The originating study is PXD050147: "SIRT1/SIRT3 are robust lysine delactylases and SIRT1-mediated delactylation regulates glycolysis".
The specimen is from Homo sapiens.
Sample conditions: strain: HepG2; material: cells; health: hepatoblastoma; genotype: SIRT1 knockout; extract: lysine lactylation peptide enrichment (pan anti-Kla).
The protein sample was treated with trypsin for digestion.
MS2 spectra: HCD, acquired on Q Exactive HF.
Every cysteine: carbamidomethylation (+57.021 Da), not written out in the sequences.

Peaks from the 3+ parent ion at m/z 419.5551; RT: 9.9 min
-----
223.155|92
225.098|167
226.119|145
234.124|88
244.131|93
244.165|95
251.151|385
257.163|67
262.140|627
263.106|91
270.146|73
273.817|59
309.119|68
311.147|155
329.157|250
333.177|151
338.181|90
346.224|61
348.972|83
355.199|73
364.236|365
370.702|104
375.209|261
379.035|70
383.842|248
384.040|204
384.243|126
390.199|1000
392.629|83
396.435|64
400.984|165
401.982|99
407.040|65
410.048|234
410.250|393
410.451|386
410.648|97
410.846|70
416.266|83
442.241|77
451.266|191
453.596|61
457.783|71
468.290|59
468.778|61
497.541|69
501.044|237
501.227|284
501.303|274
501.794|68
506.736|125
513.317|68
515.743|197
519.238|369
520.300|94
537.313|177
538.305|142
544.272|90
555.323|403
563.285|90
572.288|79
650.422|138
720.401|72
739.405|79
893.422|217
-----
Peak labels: 262.140 = y(2) +DK, 333.177 = y(3) +A, 390.199 = y(4) +G, 519.238 = y(5) +E, 893.422 = y(8) +SSK[Lactyl], 515.743 = y(9)++ +H, 572.288 = y(10)++ +L, 364.236 = b(3) +LLH, 451.266 = b(4) +S, 538.305 = b(5) +S, 244.131 = y(2)-H2O, 501.227 = y(5)-H2O, 506.736 = y(9)-H2O++, 563.285 = y(10)-H2O++, 346.224 = b(3)-H2O, 720.401 = b(6)-H2O, 338.181 = internal-LHS
Top hit: LLHSSK[Lactyl]EGADK
How sure: 75%
Could also be: another sequence or form (25%)
Measured neutral mass: 1255.643 Da